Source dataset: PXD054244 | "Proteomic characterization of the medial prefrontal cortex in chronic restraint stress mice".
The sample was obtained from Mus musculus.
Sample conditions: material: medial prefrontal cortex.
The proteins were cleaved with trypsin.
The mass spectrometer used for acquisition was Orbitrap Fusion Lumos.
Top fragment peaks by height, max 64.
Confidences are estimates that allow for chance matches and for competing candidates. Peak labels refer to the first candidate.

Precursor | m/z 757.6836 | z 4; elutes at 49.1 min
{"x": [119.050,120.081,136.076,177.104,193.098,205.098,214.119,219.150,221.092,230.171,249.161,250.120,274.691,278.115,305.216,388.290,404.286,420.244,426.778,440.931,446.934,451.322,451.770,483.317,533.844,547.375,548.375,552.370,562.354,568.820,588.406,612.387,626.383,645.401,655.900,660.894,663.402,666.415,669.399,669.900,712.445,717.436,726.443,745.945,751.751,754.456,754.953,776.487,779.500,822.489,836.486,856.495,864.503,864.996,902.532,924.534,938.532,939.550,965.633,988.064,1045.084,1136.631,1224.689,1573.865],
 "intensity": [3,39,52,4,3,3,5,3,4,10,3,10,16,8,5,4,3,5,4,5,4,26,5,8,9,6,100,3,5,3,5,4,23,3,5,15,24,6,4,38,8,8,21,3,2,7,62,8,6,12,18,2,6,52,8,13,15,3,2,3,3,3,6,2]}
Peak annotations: 451.322 y1 +K[+304.2071], 548.375 y2 +P, 274.691 y2^2, 663.402 y3 +D, 776.487 y4 +I, 939.550 y5 +Y, 420.244 b1 +[+304.2071]-D, 426.778 b2^2 +K[+304.2071], 965.633 b3 +I, 483.317 b3^2, 533.844 b4^2 +T, 562.354 b5^2 +G, 626.383 b6^2 +Q, 669.900 b7^2 +S, 726.443 b8^2 +L, 754.953 b9^2 +G, 836.486 b10^2 +Y, 864.996 b11^2 +G, 938.532 b12^2 +F, 988.064 b13^2 +V, 1045.084 b14^2 +N, 660.894 b7-H2O^2, 717.436 b8-H2O^2, 745.945 b9-H2O^2, 177.104 internal GF-CO, 193.098 internal GY-CO, 205.098 internal GF, 214.119 internal VN, 221.092 internal GY, 250.120 internal NY-CO, 278.115 internal NY, 120.081 F immonium, 136.076 Y immonium, 305.216 cleaved tag
Best candidate: [+304.2071]-DK[+304.2071]ITGQSLGYGFVNYIDPK[+304.2071] (confidence 99%)
Modified residues: a TMTpro tag on the N-terminus, a TMTpro tag on K2 and a TMTpro tag on K19; Chemical formula: C121[13C]21H222N26[15N]6O39; Calculated monoisotopic mass: 3026.6899 Da; Precursor mass error: +5.1 ppm; Matched intensity: 79%; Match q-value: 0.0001; Precursor neutral mass: 3026.705 Da